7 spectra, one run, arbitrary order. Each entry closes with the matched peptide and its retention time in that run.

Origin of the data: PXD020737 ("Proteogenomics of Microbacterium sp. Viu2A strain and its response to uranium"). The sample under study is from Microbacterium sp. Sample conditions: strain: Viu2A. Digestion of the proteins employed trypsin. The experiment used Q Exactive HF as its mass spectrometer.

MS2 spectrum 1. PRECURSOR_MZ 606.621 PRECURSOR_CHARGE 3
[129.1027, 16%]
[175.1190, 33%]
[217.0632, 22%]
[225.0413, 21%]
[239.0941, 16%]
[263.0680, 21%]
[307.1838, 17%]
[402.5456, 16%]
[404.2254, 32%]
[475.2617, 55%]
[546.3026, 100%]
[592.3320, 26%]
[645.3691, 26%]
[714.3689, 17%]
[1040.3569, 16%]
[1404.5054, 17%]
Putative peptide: M(ox)DQDEPRGEVVAAGATR - 0.99
Annotation:
ion	m/z
y1+ +R	175.1190
y4+ +GAT	404.2254
y5+ +A	475.2617
y6+ +A	546.3026
y7+ +V	645.3691
y12++	592.3320
y14++ +DE	714.3689
b2+ +M(ox)D	263.0680
RT: 29.6 min

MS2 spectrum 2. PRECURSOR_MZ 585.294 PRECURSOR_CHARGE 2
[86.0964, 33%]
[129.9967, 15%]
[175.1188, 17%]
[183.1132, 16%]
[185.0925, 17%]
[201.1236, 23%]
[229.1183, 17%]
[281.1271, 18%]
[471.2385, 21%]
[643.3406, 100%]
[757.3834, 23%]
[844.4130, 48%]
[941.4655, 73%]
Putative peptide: LDPSNPEELR - 0.99
Annotation:
ion	m/z
y1+ +R	175.1188
y5+	643.3406
y6+ +N	757.3834
y7+ +S	844.4130
y8+ +P	941.4655
y8++	471.2385
b2+ +LD	229.1183
a2+	201.1236
internal-PS	185.0925
immonium L/I	86.0964
RT: 45.4 min

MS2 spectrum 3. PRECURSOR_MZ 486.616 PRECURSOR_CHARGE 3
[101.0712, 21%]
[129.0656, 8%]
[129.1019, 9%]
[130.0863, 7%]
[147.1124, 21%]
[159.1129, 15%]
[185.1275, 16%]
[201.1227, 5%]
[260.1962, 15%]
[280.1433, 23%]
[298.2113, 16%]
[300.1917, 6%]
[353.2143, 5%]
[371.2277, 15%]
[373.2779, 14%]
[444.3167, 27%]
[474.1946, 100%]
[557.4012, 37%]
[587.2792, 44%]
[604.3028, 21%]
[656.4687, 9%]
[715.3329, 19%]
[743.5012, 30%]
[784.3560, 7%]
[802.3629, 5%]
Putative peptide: SRDDLQSVIALLK - 0.99
Annotation:
ion	m/z
y1+ +K	147.1124
y2+ +L	260.1962
y3+ +L	373.2779
y4+ +A	444.3167
y5+ +I	557.4012
y6+ +V	656.4687
y7+ +S	743.5012
b4+	474.1946
b5+ +L	587.2792
b6+ +Q	715.3329
b7+ +S	802.3629
y1-H2O+	129.1019
y1-NH3+	130.0863
b7-H2O+	784.3560
internal-IA	185.1275
internal-IAL	298.2113
internal-SVI	300.1917
internal-SVIA	371.2277
immonium Q	101.0712
RT: 101.8 min

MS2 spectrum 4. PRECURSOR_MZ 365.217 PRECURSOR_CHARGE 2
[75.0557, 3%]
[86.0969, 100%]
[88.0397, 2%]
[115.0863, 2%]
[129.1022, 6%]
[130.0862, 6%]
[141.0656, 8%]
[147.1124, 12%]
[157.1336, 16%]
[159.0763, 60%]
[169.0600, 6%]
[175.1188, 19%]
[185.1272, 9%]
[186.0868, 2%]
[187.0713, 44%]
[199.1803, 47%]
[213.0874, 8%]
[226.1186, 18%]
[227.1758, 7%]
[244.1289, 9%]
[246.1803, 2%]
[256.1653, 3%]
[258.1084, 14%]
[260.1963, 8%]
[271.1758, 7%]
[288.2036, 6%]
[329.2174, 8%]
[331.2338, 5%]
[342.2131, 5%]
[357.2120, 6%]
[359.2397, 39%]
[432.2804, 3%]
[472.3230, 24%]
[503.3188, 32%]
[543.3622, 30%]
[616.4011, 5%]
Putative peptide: DAAIAIR - 0.99
Annotation:
ion	m/z
y1+ +R	175.1188
y2+ +I	288.2036
y3+ +A	359.2397
y4+ +I	472.3230
y5+ +A	543.3622
b2+ +DA	187.0713
b3+ +A	258.1084
y2-NH3+	271.1758
y3-NH3+	342.2131
b2-H2O+	169.0600
a1+	88.0397
a2+	159.0763
internal-AI-CO	157.1336
internal-AI	185.1272
internal-AAI	256.1653
immonium L/I	86.0969
RT: 36.5 min

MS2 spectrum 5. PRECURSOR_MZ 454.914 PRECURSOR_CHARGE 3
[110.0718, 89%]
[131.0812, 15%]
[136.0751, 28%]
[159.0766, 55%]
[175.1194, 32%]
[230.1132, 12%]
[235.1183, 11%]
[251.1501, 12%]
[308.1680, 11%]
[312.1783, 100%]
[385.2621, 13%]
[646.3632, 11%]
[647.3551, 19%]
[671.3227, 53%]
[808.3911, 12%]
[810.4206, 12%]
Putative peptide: TGAVLIHPFDHR - 0.99
Annotation:
ion	m/z
y1+ +R	175.1194
y2+ +H	312.1783
y5+ +PFD	671.3227
y6+ +H	808.3911
b2+ +TG	159.0766
b3+ +A	230.1132
a2+	131.0812
internal-HP	235.1183
internal-IH	251.1501
immonium H	110.0718
RT: 50.3 min

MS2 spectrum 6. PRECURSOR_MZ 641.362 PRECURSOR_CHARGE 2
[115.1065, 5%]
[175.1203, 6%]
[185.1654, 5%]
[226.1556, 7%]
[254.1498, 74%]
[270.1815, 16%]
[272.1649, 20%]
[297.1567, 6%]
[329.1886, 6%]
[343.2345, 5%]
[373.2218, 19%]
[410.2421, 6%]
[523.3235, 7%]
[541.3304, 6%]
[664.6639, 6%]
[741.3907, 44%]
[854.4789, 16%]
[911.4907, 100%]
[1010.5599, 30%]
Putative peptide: GTIVGIVPGDTPR - 0.99
Annotation:
ion	m/z
y1+ +R	175.1203
y3+ +TP	373.2218
y7+	741.3907
y8+ +I	854.4789
y9+ +G	911.4907
b3+ +GTI	272.1649
b6+ +VGI	541.3304
b11+	1010.5599
b3-H2O+	254.1498
b5-H2O+	410.2421
b6-H2O+	523.3235
internal-IVG	270.1815
RT: 65.4 min

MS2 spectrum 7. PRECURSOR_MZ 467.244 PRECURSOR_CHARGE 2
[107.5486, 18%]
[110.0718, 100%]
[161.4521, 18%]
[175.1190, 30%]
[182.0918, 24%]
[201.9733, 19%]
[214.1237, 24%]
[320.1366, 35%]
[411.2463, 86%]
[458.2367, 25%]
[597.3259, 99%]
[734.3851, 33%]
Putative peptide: QAHWHVR - 0.99
Annotation:
ion	m/z
y1+ +R	175.1190
y3+ +HV	411.2463
y4+ +W	597.3259
y5+ +H	734.3851
b2-H2O+	182.0918
b3-NH3+	320.1366
prec-H2O++	458.2367
immonium H	110.0718
RT: 18.8 min